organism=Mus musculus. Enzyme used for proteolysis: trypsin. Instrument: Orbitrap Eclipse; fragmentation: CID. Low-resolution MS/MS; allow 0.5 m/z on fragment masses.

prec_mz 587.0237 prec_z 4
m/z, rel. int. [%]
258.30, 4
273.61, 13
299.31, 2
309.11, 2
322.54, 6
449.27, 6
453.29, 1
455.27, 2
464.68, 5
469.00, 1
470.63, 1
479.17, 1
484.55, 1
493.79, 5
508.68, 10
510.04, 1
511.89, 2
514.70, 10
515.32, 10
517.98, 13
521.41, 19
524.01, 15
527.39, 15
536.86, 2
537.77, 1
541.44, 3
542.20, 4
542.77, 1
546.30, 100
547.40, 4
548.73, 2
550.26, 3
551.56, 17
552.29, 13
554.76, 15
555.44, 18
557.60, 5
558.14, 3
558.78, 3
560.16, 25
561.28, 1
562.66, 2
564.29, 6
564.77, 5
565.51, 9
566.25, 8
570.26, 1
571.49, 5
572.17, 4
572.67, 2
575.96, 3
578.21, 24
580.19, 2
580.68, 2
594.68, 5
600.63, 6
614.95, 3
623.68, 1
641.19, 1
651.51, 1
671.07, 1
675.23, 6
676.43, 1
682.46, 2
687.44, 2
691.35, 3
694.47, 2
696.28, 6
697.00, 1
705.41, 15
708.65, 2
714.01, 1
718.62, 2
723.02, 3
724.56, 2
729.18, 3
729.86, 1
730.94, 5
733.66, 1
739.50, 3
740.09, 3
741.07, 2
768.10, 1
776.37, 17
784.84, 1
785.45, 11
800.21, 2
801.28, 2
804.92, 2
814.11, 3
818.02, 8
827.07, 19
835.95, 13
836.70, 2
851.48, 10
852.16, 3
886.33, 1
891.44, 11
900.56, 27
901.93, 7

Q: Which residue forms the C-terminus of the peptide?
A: Arginine (R)

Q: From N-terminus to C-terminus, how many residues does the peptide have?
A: Residues: 17.

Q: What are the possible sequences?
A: (tmtpro)-THTGERPYYC(cam)TEPGC(cam)GR
Estimated confidence: confident

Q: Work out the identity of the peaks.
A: 449.27 is y4; 546.30 is y5; 273.61 is y5²⁺; 675.23 is y6; 776.37 is y7; 550.26 is y9²⁺; 851.48 is y14²⁺; 901.93 is y15²⁺; 785.45 is b10²⁺; 835.95 is b11²⁺; 900.56 is b12²⁺; 827.07 is b11-H2O²⁺; 891.44 is b12-H2O²⁺; 515.32 is a2; 705.41 is b9²⁺ or b15³⁺; 547.40 is y5 13C

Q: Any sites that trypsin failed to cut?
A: No.

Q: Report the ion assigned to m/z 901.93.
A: The signal at m/z 901.93 corresponds to y15²⁺, namely the last 15 residues (TGERPYYCTEPGCGR), charge 2+.

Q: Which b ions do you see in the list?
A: b10, b11 and b12.